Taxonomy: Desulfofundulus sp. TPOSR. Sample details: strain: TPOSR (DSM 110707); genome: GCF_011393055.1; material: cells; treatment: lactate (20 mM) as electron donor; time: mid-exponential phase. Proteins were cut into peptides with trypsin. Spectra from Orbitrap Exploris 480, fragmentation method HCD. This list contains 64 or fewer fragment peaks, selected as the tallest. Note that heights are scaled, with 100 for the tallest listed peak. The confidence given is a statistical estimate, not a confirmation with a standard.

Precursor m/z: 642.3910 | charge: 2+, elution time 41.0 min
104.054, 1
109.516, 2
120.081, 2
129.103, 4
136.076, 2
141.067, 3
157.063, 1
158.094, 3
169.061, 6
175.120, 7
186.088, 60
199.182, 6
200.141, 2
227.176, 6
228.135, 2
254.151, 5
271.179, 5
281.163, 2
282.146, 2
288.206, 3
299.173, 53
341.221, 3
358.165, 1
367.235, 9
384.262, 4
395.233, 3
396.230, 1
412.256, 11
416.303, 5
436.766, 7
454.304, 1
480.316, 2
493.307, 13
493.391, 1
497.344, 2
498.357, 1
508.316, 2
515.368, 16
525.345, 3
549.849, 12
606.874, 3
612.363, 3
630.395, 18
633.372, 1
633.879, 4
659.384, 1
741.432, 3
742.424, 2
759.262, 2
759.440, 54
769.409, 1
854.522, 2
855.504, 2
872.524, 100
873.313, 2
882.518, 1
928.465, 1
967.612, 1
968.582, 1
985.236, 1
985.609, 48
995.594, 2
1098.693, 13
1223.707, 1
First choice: ANLLLEDVKIR (almost certain)
Calculated monoisotopic mass: 1282.7609 Da; Intensity explained: 90%; Cleavages seen: 10 of 10; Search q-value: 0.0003; Cleavage: one end was not made by the enzyme; Residues the ladder does not order: none
Ions assigned: [(872.524, "y7"), (186.088, "b2"), (759.440, "y6"), (299.173, "b3"), (985.609, "y8"), (630.395, "y5"), (515.368, "y4"), (493.307, "y8(2+)"), (1098.693, "y9"), (549.849, "y9(2+)"), (412.256, "b4"), (175.120, "y1"), (436.766, "y7(2+)"), (169.061, "b2-NH3"), (199.182, "int LL-CO"), (227.176, "int LL"), (271.179, "a3"), (416.303, "y3"), (384.262, "a4"), (633.879, "precursor-NH3(2+)"), (606.874, "y10(2+)"), (395.233, "b4-NH3"), (525.345, "b5"), (288.206, "y2"), (341.221, "int NLL"), (741.432, "y6-H2O"), (158.094, "a2"), (228.135, "int NL"), (200.141, "int NL-CO"), (855.504, "y7-NH3"), (497.344, "a5"), (281.163, "b3-H2O"), (508.316, "b5-NH3"), (282.146, "b3-NH3"), (769.409, "b7"), (968.582, "y8-NH3"), (358.165, "int LED"), (454.304, "int NLLL")]